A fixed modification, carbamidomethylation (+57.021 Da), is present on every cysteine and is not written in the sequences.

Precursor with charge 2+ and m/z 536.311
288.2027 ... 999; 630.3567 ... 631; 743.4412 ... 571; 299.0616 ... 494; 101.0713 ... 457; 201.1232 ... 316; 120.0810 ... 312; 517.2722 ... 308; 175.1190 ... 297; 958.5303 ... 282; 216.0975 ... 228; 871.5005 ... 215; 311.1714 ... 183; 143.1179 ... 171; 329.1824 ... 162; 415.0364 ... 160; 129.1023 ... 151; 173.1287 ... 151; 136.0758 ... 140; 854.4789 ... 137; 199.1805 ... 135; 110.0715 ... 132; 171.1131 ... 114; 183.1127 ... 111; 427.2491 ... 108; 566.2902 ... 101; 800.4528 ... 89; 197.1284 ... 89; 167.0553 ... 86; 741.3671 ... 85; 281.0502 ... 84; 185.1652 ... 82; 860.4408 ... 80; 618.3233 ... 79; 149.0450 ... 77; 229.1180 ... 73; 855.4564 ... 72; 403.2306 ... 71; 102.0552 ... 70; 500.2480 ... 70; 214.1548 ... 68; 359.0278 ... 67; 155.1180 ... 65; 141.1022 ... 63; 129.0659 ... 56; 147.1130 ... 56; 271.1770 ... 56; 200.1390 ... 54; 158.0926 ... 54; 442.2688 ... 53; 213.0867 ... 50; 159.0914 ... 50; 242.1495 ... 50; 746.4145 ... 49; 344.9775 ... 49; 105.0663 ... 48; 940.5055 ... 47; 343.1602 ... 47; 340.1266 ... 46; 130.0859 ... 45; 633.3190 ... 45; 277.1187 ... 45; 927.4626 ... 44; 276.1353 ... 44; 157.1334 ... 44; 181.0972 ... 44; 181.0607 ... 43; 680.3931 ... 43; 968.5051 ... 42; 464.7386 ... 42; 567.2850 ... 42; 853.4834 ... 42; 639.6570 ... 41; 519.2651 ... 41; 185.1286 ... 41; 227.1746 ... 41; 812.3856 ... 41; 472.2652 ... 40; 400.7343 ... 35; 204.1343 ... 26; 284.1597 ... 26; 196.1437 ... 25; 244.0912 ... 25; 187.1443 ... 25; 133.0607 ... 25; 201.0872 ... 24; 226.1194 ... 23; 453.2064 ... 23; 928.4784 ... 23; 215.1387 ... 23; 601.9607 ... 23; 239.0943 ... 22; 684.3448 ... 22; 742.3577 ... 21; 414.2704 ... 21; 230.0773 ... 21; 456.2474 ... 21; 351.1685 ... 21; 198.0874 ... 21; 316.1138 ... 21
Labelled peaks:
  101.0713 imm. Q
  158.0926 y1-NH3
  173.1287 a2
  175.1190 y1
  183.1127 b2-H2O
  198.0874 int(SQ-H2O)
  199.1805 int(LL-CO)
  201.1232 b2
  214.1548 int(QL-CO)
  216.0975 int(SQ)
  227.1746 int(LL)
  229.1180 int(DI)
  230.0773 int(ND)
  242.1495 int(QL)
  271.1770 y2-NH3
  288.2027 y2
  311.1714 b3-H2O
  329.1824 b3
  343.1602 int(LND)
  403.2306 y3
  414.2704 a4
  427.2491 y7-H2O(2+)
  442.2688 b4
  456.2474 int(LLND)
  500.2480 y4-NH3
  517.2722 y4
  630.3567 y5
  743.4412 y6
  853.4834 y7-H2O
  854.4789 y7-NH3
  871.5005 y7
  958.5303 y8
Top hit: LSQLLNDIR
ID confidence: 99%
PTMs: none | Chemical formula: C46H82N14O15 | Calculated monoisotopic mass: 1070.6084 Da | Measured neutral mass: 1070.607 Da

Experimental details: Digestion enzyme: trypsin. Instrument: Q Exactive, HCD.